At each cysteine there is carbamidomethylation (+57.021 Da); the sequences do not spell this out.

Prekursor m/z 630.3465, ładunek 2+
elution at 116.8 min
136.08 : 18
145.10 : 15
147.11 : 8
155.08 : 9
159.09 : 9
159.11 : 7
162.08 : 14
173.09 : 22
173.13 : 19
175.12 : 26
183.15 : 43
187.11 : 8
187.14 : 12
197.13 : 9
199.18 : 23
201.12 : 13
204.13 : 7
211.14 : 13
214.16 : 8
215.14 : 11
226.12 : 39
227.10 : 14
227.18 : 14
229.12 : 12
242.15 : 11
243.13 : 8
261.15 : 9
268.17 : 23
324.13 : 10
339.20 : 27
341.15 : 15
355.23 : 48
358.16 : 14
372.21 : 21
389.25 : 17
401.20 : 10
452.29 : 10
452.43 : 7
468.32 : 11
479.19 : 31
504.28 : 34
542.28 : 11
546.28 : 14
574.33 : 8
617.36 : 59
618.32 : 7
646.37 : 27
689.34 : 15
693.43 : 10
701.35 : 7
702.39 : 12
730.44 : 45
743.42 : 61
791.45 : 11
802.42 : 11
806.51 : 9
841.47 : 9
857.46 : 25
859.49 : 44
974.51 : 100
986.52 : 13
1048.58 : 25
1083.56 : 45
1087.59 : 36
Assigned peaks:
175.12: y1 +R
389.25: y3 +TL
504.28: y4 +D
617.36: y5 +L
730.44: y6 +L
859.49: y7 +E
974.51: y8 +D
1087.59: y9 +L
173.09: b2 +AT
401.20: b4 +LD
841.47: y7-H2O
155.08: b2-H2O
268.17: b3-H2O
145.10: a2
358.16: int. LDE
Top candidate: ATLDELLDTLR, 99%
Mods: none; Chemical formula: C54H94N14O20; Calculated mass: 1258.6769 Da; Precursor mass error: +1.2 ppm
Another precursor seems to contribute: LIQIPQLPENPPNFLR, charge 3, m/z 630.36; its peaks: b2 227.18, b3 355.23, b4 468.32, y5 646.37, b6 693.43, y6 743.42, b7 806.51, y7 857.46, y9 1083.56

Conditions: Sample: Cricetulus griseus. The study asks how lowering culture temperature changes the proteome of a monoclonal antibody-producing CHO-K1 cell line. Shake-flask cultures were grown at 37 °C, and after 48 h some flasks were shifted to 31 °C while the others stayed at 37 °C. Cells were sampled for label-free LC-MS/MS proteomics. The sample: strain: CHO-K1 (monoclonal antibody producing); material: cells; medium: SFM-II; treatment: 37 °C (no shift). Proteolysis was carried out with trypsin. Acquisition details: instrument Orbitrap Eclipse, fragmentation HCD.